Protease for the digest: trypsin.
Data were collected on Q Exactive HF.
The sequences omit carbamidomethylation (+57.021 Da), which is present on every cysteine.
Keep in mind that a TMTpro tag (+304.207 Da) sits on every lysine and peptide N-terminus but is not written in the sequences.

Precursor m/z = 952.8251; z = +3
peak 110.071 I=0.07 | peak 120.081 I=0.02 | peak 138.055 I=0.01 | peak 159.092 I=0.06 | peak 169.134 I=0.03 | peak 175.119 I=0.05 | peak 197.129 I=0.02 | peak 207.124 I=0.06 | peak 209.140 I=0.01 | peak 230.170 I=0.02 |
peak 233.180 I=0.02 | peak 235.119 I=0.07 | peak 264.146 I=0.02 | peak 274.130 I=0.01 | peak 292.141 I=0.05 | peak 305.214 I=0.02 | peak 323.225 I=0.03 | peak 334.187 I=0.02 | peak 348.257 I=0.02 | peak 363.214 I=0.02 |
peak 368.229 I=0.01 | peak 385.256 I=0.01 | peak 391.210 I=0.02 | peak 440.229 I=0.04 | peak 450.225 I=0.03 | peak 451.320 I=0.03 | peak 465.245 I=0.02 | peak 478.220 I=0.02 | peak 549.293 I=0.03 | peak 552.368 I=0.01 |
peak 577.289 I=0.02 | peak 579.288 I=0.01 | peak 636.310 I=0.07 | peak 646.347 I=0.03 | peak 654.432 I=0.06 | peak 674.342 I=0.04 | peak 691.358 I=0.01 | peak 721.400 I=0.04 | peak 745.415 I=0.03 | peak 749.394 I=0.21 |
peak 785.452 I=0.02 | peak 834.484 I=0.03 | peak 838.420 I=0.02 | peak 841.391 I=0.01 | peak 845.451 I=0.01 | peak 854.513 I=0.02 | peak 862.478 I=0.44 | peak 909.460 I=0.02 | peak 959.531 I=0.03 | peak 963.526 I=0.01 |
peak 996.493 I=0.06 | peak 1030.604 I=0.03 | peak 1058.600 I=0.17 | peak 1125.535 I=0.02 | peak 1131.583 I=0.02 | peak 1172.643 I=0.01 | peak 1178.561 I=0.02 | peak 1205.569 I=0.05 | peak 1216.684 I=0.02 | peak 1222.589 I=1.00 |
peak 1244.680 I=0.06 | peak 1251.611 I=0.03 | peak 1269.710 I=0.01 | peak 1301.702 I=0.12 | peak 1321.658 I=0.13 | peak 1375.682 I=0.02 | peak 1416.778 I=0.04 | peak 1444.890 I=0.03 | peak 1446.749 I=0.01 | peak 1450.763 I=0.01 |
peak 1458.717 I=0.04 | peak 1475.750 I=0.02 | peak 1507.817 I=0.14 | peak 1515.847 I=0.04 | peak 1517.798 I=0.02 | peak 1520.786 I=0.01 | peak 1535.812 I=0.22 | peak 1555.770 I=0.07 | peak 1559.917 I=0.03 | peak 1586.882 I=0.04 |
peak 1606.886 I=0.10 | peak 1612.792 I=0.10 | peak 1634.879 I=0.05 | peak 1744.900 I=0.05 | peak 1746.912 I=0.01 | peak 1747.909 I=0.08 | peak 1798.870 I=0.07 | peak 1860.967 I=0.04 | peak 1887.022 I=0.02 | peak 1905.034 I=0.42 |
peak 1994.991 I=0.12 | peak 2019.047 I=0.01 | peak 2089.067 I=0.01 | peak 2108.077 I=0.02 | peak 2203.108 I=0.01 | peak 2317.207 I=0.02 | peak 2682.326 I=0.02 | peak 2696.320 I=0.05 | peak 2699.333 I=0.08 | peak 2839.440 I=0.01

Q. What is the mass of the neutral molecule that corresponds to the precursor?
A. Multiplying (m/z − 1.00728) by 3 gives a neutral mass of 2855.453 Da.

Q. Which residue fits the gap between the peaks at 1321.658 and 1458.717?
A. The gap comes to 137.059. The residue that fits is histidine (H), residue mass 137.059.

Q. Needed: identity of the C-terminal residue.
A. Arginine (R).

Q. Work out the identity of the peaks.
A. y1 +R (175.119); y6 (691.358); y7 +F (838.420); y8 +A (909.460); y9 +S (996.493); y10 +E (1125.535); y11 +P (1222.589); y12 +V (1321.658); y13 +H (1458.717); y14 +P (1555.770); y15 +G (1612.792); y16 +W (1798.870); y18 +PV (1994.991); y19 +L (2108.077); b1 +C (465.245); b2 +N (579.288); b3 +G (636.310); b4 +L (749.394); b5 +L (862.478); b6 +P (959.531); b7 +V (1058.600); b8 +W (1244.680); b9 +G (1301.702); b11 +PH (1535.812); b12 +V (1634.879); b14 +PE (1860.967); b16 +SA (2019.047); y11-NH3 (1205.569); b5-NH3 (845.451); b11-H2O (1517.798); a4 (721.400); a5 (834.484); a7 (1030.604); a8 (1216.684); a11 (1507.817); a12 (1606.886); internal-PV-CO (169.134); internal-PV (197.129); internal-PH-CO (207.124); internal-PH (235.119); internal-GPH (292.141); internal-PHV (334.187); internal-GPHV (391.210); internal-PVWG (440.229); internal-WGPH (478.220); internal-PVWGPH (674.342); H immonium (110.071); F immonium (120.081); W immonium (159.092); tag ion (305.214)

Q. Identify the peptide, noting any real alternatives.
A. CNGLLPVWGPHVPESAFATCLAR
P(correct): 0.99
Runners-up: -

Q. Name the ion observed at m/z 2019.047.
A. The ion observed at m/z 2019.047 is b16. It represents the first 16 residues (CNGLLPVWGPHVPESA), charge 1+.